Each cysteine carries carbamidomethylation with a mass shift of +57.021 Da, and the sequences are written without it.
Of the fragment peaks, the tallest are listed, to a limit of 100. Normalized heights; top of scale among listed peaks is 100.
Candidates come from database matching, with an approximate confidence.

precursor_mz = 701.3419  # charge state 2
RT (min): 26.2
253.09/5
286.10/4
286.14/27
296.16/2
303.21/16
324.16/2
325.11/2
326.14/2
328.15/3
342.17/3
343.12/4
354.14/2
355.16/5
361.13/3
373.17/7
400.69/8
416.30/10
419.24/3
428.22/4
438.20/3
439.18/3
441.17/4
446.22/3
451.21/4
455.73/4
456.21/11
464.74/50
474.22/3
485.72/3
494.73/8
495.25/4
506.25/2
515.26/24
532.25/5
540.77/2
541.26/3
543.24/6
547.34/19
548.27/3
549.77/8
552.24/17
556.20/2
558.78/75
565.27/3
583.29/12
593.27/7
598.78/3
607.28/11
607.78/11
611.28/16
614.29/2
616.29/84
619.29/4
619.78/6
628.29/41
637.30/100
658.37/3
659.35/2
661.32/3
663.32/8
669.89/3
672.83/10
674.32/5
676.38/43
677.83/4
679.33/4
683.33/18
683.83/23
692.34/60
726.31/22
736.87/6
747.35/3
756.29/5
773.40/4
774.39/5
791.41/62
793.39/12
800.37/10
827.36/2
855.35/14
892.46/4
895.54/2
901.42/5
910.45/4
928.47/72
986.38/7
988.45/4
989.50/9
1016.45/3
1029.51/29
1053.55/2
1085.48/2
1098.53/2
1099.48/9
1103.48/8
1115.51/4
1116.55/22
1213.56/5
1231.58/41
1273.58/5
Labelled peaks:
- y2 +RK, 303.21
- y3 +L, 416.30
- y4 +M, 547.34
- y5 +E, 676.38
- y6 +D, 791.41
- y7 +H, 928.47
- y7^2, 464.74
- y8 +T, 1029.51
- y8^2, 515.26
- y9 +S, 1116.55
- y9^2, 558.78
- y10 +D, 1231.58
- y10^2, 616.29
- y11^2 +I, 672.83
- b3 +GID, 286.14
- b4 +S, 373.17
- b5 +T, 474.22
- b6 +H, 611.28
- b7 +D, 726.31
- b8 +E, 855.35
- b9 +M, 986.38
- b10 +L, 1099.48
- b11^2 +R, 628.29
- y5-H2O, 658.37
- y6-H2O, 773.40
- y6-NH3, 774.39
- y7-H2O, 910.45
- y7-H2O^2, 455.73
- y8-H2O^2, 506.25
- y9-H2O, 1098.53
- y9-H2O^2, 549.77
- y10-H2O, 1213.56
- y10-H2O^2, 607.28
- y10-NH3^2, 607.78
- b4-H2O, 355.16
- b5-H2O, 456.21
- b6-H2O, 593.27
- b11-H2O^2, 619.29
- b11-NH3^2, 619.78
- a5, 446.22
- a6, 583.29
- a8, 827.36
- precursor-H2O^2, 692.34
- int. HD, 253.09
- int. STH, 326.14
- int. THD, 354.14
- int. DSTH, 441.17
Peptide call: GIDSTHDEMLRK
Reliability: 0.99
Chemical formula: C57H96N18O21S
Monoisotopic mass: 1400.6718 Da
Matched intensity: 71%
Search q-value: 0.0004
Observed mass: 1400.669 Da
Peptide ends: one end was not made by the enzyme
Residues whose order the peaks leave open: none

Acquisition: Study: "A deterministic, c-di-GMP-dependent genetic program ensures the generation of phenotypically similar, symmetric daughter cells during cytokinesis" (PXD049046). Origin (species): Myxococcus xanthus. The sample: material: cells; treatment: biotin 100 µM and cephalexin 35 µg/ml; time: 4 h; medium: 1% CTT liquid medium; extract: streptavidin enrichment of biotinylated proteins, on-bead tryptic digest. Digestion of the proteins employed trypsin. These are HCD spectra acquired on Orbitrap Exploris 480.